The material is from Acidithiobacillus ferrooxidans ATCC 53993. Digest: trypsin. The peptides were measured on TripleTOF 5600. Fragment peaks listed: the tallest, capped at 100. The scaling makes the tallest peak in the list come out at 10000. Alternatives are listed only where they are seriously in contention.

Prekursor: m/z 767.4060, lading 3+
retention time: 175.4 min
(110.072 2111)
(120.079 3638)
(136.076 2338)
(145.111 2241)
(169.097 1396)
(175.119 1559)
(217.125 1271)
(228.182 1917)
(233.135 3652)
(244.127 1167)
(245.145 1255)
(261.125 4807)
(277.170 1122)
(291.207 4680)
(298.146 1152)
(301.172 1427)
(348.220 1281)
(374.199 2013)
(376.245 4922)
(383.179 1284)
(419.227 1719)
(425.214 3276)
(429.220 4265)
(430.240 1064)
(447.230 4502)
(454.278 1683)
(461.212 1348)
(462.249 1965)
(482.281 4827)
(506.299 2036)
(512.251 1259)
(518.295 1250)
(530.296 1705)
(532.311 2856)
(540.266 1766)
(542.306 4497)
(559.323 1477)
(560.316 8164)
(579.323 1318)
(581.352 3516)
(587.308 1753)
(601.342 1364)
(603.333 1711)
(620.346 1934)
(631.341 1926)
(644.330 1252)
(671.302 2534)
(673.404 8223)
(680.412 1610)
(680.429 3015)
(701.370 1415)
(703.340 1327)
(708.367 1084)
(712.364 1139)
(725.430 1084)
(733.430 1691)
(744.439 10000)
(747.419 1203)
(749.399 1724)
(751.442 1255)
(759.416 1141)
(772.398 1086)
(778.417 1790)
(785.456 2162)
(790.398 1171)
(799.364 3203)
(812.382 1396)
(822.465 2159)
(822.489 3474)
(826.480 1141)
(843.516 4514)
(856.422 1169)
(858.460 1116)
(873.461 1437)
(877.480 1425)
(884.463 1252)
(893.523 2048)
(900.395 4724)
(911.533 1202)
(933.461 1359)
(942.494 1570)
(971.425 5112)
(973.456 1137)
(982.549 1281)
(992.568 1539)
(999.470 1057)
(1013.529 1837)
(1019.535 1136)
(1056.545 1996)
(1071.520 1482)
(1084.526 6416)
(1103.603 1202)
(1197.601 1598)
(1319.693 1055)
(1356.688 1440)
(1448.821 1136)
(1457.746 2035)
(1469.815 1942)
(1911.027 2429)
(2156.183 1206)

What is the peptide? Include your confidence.
[+144.1021]-SQSILAVPYLLATQMDSYR (confidence 0.99)

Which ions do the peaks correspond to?
175.12 -> y1+; 425.21 -> y3+; 900.40 -> y7+; 971.43 -> y8+; 1084.53 -> y9+; 1197.60 -> y10+; 447.23 -> b3+; 560.32 -> b4+; 673.40 -> b5+; 744.44 -> b6+; 843.52 -> b7+; 1103.60 -> b9+; 429.22 -> b3-H2O+; 542.31 -> b4-H2O+; 826.48 -> b7-NH3+; 136.08 -> immonium Y; 145.11 -> whole tag

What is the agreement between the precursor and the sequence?
Error in ppm: -1.8 (calculated m/z 767.4074).

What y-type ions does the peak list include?
y1, y3, y7, y8, y9 and y10.

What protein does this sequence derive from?
DNA-directed RNA polymerase subunit beta (rpoB, B5ELX2), residues 18 to 36.